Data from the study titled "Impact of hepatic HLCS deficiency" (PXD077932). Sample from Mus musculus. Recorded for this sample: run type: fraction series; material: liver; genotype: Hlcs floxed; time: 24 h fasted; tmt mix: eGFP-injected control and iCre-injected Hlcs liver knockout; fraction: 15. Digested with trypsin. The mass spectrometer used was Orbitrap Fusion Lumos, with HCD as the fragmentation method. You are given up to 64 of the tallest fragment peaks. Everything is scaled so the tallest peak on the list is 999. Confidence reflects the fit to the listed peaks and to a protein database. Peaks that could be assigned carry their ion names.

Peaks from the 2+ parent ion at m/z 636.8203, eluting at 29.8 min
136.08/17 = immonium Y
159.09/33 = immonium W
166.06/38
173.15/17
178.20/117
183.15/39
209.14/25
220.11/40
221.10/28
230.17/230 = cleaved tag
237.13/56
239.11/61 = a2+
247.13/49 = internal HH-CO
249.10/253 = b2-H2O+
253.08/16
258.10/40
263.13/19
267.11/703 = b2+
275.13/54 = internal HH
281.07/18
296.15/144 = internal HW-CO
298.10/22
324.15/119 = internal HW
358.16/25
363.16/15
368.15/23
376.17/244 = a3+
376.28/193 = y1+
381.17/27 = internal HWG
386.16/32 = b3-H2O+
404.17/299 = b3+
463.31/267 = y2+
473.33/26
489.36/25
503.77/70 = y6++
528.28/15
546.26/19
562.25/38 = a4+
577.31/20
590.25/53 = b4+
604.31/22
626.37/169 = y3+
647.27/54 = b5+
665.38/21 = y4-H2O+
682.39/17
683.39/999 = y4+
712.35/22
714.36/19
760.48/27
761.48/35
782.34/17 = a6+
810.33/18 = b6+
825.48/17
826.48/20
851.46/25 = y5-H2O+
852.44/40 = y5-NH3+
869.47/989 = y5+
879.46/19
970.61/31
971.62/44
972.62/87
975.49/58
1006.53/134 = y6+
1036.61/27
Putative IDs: {"(+42.01)-SHHWGYSK(+229.16)": 0.99}
Modified residues: acetylation on the N-terminus and a TMT 6/10/11-plex tag on K8
Molecular formula: C56[13C]4H82N15[15N]O15
Calculated monoisotopic mass: 1271.6250 Da
Precursor error: +0.8 ppm
Bonds covered: 6 of 7
Neutral mass: 1271.626 Da
Residues whose order the peaks leave open: S1-H2